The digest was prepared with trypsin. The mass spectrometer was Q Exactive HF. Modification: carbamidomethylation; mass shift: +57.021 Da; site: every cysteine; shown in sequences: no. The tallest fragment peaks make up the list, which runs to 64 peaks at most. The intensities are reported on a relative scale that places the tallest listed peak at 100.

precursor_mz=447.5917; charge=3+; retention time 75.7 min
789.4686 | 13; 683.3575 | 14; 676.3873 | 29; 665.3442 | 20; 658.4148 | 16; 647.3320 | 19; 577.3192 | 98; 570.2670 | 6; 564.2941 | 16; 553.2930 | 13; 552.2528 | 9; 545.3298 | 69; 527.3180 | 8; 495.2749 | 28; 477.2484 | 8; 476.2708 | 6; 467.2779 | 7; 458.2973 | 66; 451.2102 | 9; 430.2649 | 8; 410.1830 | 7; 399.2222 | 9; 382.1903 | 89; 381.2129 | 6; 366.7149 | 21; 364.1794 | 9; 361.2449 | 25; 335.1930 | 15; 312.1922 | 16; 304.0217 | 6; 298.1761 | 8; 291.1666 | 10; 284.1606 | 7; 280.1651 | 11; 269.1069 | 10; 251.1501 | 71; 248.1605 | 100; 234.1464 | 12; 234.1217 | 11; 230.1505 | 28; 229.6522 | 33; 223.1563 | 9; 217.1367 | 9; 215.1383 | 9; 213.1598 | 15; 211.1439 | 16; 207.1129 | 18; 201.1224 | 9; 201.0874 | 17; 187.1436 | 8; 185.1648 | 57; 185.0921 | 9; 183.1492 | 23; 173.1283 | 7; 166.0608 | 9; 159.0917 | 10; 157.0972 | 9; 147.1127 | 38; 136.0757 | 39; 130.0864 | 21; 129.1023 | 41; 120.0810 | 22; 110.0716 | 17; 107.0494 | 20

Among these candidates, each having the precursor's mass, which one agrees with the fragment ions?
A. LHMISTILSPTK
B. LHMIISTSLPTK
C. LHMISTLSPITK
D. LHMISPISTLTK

Final answer: C, LHMISTLSPITK.

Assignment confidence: 99%
Ion assignments:
imm H	110.07
y1-H2O	129.10
y1-NH3	130.09
y1	147.11
int. SP-CO	157.10
int. IS-CO	173.13
int. PI-CO	183.15
int. SP	185.09
int. TL-CO	187.14
int. IS	201.12
int. PI	211.14
int. TL	215.14
a2	223.16
y4++	229.65
y2-H2O	230.15
y2	248.16
b2	251.15
int. HM	269.11
int. LSP-H2O	280.17
int. LSP	298.18
int. PIT	312.19
y3	361.24
b3-H2O	364.18
b3	382.19
int. TLSP	399.22
y4	458.30
a4	467.28
b4	495.27
y5-H2O	527.32
y5	545.33
b5-H2O	564.29
y6	658.41
b6-H2O	665.34
b6	683.36